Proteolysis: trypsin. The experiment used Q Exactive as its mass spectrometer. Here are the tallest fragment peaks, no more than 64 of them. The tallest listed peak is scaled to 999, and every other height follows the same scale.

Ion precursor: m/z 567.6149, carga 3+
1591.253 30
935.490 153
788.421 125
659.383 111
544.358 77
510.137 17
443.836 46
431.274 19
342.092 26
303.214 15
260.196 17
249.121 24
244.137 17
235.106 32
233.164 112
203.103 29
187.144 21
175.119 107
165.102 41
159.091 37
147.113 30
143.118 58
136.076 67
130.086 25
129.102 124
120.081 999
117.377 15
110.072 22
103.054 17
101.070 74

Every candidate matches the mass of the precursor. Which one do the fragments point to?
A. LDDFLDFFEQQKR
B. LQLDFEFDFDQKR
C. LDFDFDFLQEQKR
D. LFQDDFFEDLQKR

D. Matched ions (b and y): 3 for A, 3 for B, 3 for C and 7 for D.

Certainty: 99%
Peaks accounted for: Q immonium (101.070), F immonium (120.081), y1 (175.119), a2 (233.164), y2 (303.214), y3 (431.274), y4 (544.358), y5 (659.383), y6 (788.421), y7 (935.490)